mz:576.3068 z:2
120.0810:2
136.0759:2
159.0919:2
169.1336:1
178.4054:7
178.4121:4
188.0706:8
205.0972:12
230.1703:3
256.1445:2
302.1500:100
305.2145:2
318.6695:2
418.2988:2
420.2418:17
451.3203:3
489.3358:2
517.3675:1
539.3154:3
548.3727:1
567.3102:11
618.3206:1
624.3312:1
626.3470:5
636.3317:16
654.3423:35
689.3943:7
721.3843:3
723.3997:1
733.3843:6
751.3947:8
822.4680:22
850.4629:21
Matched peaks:
  205.0972 y1
  302.1500 y2
  420.2418 b1
  567.3102 b2
  654.3423 b3
  751.3947 b4
  850.4629 b5
  636.3317 b3-H2O
  733.3843 b4-H2O
  539.3154 a2
  626.3470 a3
  723.3997 a4
  822.4680 a5
  120.0810 Imm-F
  159.0919 Imm-W
  305.2145 cleaved tag
Best candidate: [TMTpro]-DFSPVPW
Assignment confidence: firm
Elemental formula: C50[13C]7H79N9[15N]2O14
Theoretical neutral mass: 1150.5984 Da
Explained intensity: 84%
Bonds covered: 6 of 6
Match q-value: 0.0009
From protein: Protein phosphatase methylesterase 1 (PPME1, Q9Y570)
Protein positions: 40-46
Species: Homo sapiens
Precursor neutral mass: 1150.599 Da
Cleavage: one end was not made by the enzyme
Residues whose order the peaks leave open: none

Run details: Sample organism: Homo sapiens. Experimental condition: strain: HCT116; material: cell lysate; extract: soluble fraction after 48-58 °C heat gradient; multiplexed treatments: water control, O-acetyl-ADP-ribose, ADP-ribose, nicotinamide, NAD, AMP (1 mM each). Protein cleavage by trypsin. Tandem mass spectra were obtained on Orbitrap Fusion Lumos by means of HCD fragmentation.